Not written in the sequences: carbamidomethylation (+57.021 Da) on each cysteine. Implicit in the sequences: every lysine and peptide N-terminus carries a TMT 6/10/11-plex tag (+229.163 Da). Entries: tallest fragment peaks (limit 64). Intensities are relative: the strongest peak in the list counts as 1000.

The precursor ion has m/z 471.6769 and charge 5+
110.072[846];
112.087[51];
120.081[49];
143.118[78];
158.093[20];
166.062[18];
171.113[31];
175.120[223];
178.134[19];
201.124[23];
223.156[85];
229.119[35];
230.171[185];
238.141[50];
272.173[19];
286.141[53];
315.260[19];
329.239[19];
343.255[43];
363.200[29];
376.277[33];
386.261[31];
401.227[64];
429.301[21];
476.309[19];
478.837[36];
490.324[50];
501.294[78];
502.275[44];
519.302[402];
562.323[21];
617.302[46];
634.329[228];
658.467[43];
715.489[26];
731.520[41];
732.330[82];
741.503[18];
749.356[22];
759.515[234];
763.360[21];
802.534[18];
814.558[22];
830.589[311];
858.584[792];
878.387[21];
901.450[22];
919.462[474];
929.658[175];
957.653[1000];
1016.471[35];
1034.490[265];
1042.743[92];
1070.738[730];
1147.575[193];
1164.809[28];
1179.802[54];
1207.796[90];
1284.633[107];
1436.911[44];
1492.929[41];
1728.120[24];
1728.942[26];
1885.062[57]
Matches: {"AKTVVLHIDGLDDTSRR": 0.99}
Modified residues: only the fixed ones
Chemical formula: C96[13C]8H178N28[15N]2O31
Monoisotopic mass: 2353.3483 Da
Intensity explained: 89%
From protein: Armadillo repeat-containing protein 1 (ARMC1, Q9NVT9)
Taxon: Homo sapiens
Observed mass: 2353.348 Da
Explained peaks: b5 (957.65) | H immonium (110.07) | b4 (858.58) | b6 (1070.74) | y8 (919.46) | y4 (519.30) | a4 (830.59) | y9 (1034.49) | b3 (759.52) | y5 (634.33) | y1 (175.12) | y10 (1147.58) | whole tag (230.17) | a5 (929.66) | y11 (1284.63) | a6 (1042.74) | b7 (1207.80) | y6-NH3 (732.33) | y4-H2O (501.29) | GL-CO internal (143.12) | y3-NH3 (401.23) | a7 (1179.80) | IDG internal (286.14) | R-NH3 immonium (112.09) | y5-NH3 (617.30) | y4-NH3 (502.28) | b2 (658.47) | b10 (1492.93) | a3 (731.52) | y9-H2O (1016.47) | ID internal (229.12) | GL internal (171.11) | TV internal (201.12) | y6 (749.36) | y8-H2O (901.45) | y1-NH3 (158.09) | b3-H2O (741.50)

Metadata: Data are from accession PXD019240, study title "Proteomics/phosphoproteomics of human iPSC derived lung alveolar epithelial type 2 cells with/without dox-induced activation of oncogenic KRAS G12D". Sample species: Homo sapiens. Experimental condition: strain: iPSC line with NKX2-1 GFP and SFTPC tdTomato reporters; material: iPSC-derived alveolar epithelial type 2 cells; genotype: doxycycline-inducible KRAS G12D in AAVS1; extract: whole proteome; tmt mix: doxycycline vs vehicle. Digestion was done with trypsin. Acquisition was done on Q Exactive HF-X. Fragment m/z values are singly charged equivalents where a charge could be assigned, and as recorded otherwise.